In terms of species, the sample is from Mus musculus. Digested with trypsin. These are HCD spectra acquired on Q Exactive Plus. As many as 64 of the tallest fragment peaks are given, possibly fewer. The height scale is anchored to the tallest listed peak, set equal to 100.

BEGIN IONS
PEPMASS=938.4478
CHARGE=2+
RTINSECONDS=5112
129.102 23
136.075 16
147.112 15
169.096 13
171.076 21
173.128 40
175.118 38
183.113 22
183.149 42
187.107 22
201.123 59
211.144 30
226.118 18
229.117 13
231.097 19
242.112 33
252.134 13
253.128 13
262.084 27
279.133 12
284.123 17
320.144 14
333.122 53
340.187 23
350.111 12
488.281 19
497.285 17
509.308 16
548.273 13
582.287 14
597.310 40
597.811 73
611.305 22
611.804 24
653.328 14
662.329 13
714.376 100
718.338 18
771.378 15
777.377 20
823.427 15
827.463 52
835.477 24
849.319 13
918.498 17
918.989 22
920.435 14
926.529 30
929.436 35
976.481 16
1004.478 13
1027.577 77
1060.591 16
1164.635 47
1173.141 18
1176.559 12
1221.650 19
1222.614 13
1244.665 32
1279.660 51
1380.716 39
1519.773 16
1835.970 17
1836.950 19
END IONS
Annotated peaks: 136.075: Imm-Y, 175.118: y1, 262.084: b2, 333.122: b3, 340.187: internal LPE, 488.281: y4, 714.376: y6, 827.463: y7, 849.319: b7, 926.529: y8, 929.436: precursor-H2O++, 1027.577: y9, 1164.635: y10, 1279.660: y11, 1380.716: y12
Best match: TC[Carbamidomethyl]AYTN[Deamidated]HTVLPEALER, confident, 99%
Modified residues: carbamidomethylation on C2 and deamidation on N6
Mass error: -1.2 ppm
Intensity explained: 37%
Cleavages seen: 11 of 15
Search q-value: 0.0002
Measured neutral mass: 1874.881 Da